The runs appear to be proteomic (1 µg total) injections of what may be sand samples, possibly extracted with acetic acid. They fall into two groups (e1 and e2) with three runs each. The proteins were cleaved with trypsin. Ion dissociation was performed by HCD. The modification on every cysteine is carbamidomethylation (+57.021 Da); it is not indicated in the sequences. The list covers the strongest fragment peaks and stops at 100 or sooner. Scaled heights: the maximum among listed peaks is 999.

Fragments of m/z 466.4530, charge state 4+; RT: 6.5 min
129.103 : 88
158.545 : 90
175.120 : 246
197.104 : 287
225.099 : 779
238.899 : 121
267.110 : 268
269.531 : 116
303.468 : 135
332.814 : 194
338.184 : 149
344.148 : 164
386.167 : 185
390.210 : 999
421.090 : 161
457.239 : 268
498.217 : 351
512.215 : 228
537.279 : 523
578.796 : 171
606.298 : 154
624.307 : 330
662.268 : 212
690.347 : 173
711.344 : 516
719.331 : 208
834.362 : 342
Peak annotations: 175.12 is y1 | 390.21 is y4 | 537.28 is y5 | 624.31 is y6 | 711.34 is y7 | 225.10 is b2 | 512.22 is b10²⁺ | 606.30 is y6-H2O | 344.15 is b3-H2O | 197.10 is a2 | 267.11 is internal-HE
Rank 1: SHHESHGGGHESSFGASR
Conf.: 0.90
Mods: none
Chemical formula: C75H107N29O28
Theoretical neutral mass: 1861.7840 Da
Bond coverage: 7 of 17
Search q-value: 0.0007
Measured neutral mass: 1861.783 Da
Stretches of unproven order: S1-H2, H3-H10, G15-S17